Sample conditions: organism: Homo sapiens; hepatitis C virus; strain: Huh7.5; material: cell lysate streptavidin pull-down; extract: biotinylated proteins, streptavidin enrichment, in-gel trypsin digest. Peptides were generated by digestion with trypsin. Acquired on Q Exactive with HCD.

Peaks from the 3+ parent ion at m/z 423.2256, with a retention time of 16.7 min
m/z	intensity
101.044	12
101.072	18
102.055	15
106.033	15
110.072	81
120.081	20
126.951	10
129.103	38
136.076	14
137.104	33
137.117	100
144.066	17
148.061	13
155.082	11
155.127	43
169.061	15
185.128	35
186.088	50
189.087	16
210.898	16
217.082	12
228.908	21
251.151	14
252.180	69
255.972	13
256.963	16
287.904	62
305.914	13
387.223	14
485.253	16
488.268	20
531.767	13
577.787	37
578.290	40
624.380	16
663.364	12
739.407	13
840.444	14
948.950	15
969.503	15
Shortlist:
#1 IGQETDK[Label:13C(6)15N(2)]TTTR[Label:13C(6)15N(4)] [almost certain, 99%]
Modified residues: a heavy SILAC label on K7 and a heavy SILAC label on R11
Elemental formula: C38[13C]12H88N10[15N]6O21
Calculated mass: 1266.6535 Da
Explained intensity: 25%
Bonds covered: 8 of 10
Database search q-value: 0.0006
Protein match: Nck-associated protein 1 (NCKAP1, Q9Y2A7)
Observed mass: 1266.655 Da
Stretches of unproven order: G2-Q3
Identified fragments: immonium Q = 101.072, immonium E = 102.055, y1+ = 185.128, y3+ = 387.223, y8++ = 485.253, y4+ = 488.268, y10++ = 577.787, y10++ M+1 = 578.290, y5+ = 624.380, y6+ = 739.407, y7+ = 840.444, y8+ = 969.503